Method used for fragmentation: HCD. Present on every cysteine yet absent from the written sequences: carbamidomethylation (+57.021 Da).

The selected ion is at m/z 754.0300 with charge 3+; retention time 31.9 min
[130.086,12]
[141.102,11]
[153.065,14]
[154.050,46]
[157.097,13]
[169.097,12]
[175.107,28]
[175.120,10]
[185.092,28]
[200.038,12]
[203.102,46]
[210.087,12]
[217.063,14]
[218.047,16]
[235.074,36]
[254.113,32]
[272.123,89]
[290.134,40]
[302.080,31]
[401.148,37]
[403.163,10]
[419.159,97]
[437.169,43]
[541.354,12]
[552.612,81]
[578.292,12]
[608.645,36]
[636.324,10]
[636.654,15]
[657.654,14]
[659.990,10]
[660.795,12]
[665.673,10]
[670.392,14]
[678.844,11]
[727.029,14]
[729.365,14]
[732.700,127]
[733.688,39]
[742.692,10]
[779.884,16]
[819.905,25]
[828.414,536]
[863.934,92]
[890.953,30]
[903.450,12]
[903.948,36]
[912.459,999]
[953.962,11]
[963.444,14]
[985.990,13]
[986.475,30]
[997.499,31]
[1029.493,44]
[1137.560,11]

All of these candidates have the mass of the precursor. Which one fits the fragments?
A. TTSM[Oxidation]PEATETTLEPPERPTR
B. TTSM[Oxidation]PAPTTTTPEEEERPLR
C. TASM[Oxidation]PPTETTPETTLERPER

B, i.e. TTSM[Oxidation]PAPTTTTPEEEERPLR. Matched b and y ions: 8 for A, 13 for B and 2 for C.

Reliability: almost certain, 99%
Peaks accounted for:
- 141.102: PA-CO internal
- 169.097: PA internal
- 175.107: a2
- 175.120: y1
- 185.092: b2-H2O
- 203.102: b2
- 217.063: SM[Oxidation]-H2O internal
- 235.074: SM[Oxidation] internal
- 272.123: b3-H2O
- 290.134: b3
- 403.163: SM[Oxidation]PA internal
- 419.159: b4-H2O
- 437.169: b4
- 541.354: y4
- 657.654: y17^3+
- 670.392: y5
- 678.844: y11^2+
- 729.365: y12^2+
- 732.700: precursor-CH4SO^3+
- 779.884: y13^2+
- 819.905: y14-NH3^2+
- 828.414: y14^2+
- 863.934: y15^2+
- 903.450: y16-H2O^2+
- 903.948: y16-NH3^2+
- 912.459: y16^2+
- 997.499: y18-CH4SO^2+
- 1029.493: y18^2+
- 1137.560: y9-NH3